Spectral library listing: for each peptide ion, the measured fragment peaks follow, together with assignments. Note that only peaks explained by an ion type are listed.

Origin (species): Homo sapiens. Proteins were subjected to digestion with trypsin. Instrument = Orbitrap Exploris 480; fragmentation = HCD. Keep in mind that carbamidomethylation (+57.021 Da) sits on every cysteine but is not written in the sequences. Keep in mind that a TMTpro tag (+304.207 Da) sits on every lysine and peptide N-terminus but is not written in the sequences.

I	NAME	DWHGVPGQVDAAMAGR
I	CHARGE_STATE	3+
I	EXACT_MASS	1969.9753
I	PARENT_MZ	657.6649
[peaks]
110.071;52 <immonium H>,158.092;13 <y1-NH3>,175.119;58 <y1>,283.139;22 <int. PGQ>,305.214;67 <whole tag>,372.192;44 <b3++>,400.703;74 <b4++>,420.240;34 <b1>,
576.291;31 <y6>,606.320;18 <b2>,691.317;28 <y7>,790.386;20 <y8>,800.398;24 <b4>,899.466;13 <b5>,975.465;22 <y10>,1072.518;100 <y11>
Posterior probability: 99%

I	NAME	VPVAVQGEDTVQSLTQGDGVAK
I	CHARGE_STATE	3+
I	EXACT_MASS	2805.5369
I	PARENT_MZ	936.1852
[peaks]
169.133;7 <int. PV-CO>,186.087;5 <int. QG>,197.128;6 <int. PV>,228.134;10 <int. VQ>,305.214;24 <whole tag>,315.130;5 <int. QGE>,376.287;15 <a1>,404.282;100 <b1>,
451.319;56 <y1>,522.356;65 <y2>,572.407;5 <a3>,600.403;32 <b3>,621.424;13 <y3>,671.440;46 <b4>,678.446;35 <y4>,770.508;57 <b5>,
793.473;25 <y5>,850.493;66 <y6>,898.566;41 <b6>,955.586;9 <b7>,961.528;10 <y7-NH3>,978.553;14 <y7>,1079.600;27 <y8>,1084.631;22 <b8>,
1192.682;5 <y9>,1199.658;6 <b9>,1279.714;9 <y10>,1300.708;13 <b10>,1399.775;10 <b11>,1407.782;5 <y11>
Posterior probability: 99%

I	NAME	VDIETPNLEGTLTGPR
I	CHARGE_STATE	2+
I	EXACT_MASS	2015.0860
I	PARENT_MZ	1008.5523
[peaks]
158.092;9 <y1-NH3>,175.119;35 <y1>,255.145;12 <y2-NH3>,272.171;9 <y2>,305.214;43 <whole tag>,312.166;10 <y3-NH3>,329.193;11 <y3>,376.287;32 <a1>,
404.282;48 <b1>,519.309;100 <b2>,632.392;23 <b3>,701.393;56 <y7>,761.435;49 <b4>,830.434;12 <y8>,844.470;13 <b5-H2O>,862.481;47 <b5>,
943.516;11 <y9>,999.541;25 <prec-H2O++>,1154.614;77 <y11>,1186.659;8 <b8>,1255.664;58 <y12>,1315.700;10 <b9>,1384.703;39 <y13>,1497.788;89 <y14>,
1612.816;48 <y15>
Posterior probability: 99%

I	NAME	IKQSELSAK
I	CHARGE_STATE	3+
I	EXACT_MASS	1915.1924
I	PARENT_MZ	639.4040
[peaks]
305.214;100 <whole tag>,390.304;13 <a1>,418.297;40 <b1>,451.319;62 <y1>,522.358;19 <y2>,597.871;28 <b5++>,609.386;33 <y3>,654.409;9 <b6++>,
722.474;20 <y4>,733.447;14 <b8++>,749.959;21 <y8++>,938.549;14 <y6>
Posterior probability: 99%

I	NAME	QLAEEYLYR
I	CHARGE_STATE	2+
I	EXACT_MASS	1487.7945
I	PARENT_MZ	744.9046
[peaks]
112.087;8 <immonium R-NH3>,136.075;93 <immonium Y>,157.108;7 <y1-H2O>,158.092;17 <y1-NH3>,175.119;100 <y1>,305.214;36 <whole tag>,321.155;28 <y2-NH3>,330.130;7 <int. AEE>,
338.181;14 <y2>,405.278;10 <a1>,433.272;53 <b1>,451.265;9 <y3>,546.357;23 <b2>,614.328;48 <y4>,617.393;26 <b3>,847.483;7 <a5>,
872.413;16 <y6>,875.477;87 <b5>,943.451;30 <y7>,1010.546;10 <a6>,1038.541;40 <b6>,1056.535;35 <y8>,1151.625;23 <b7>
Posterior probability: 99%

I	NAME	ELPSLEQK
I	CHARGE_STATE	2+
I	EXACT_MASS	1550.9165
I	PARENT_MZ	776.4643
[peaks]
185.092;5 <int. PS>,305.214;25 <whole tag>,406.262;11 <a1>,434.256;83 <b1>,451.319;48 <y1>,503.298;7 <y6++>,519.345;14 <a2>,547.340;69 <b2>,
555.277;4 <int. PSLEQ>,562.350;6 <y2-NH3>,579.377;25 <y2>,644.394;7 <b3>,708.419;16 <y3>,731.424;11 <b4>,767.459;5 <prec-H2O++>,821.503;10 <y4>,
844.509;9 <b5>,908.533;9 <y5>,973.549;21 <b6>,987.579;3 <y6-H2O>,988.563;5 <y6-NH3>,1005.589;100 <y6>,1101.607;9 <b7>,1118.673;29 <y7>
Posterior probability: 99%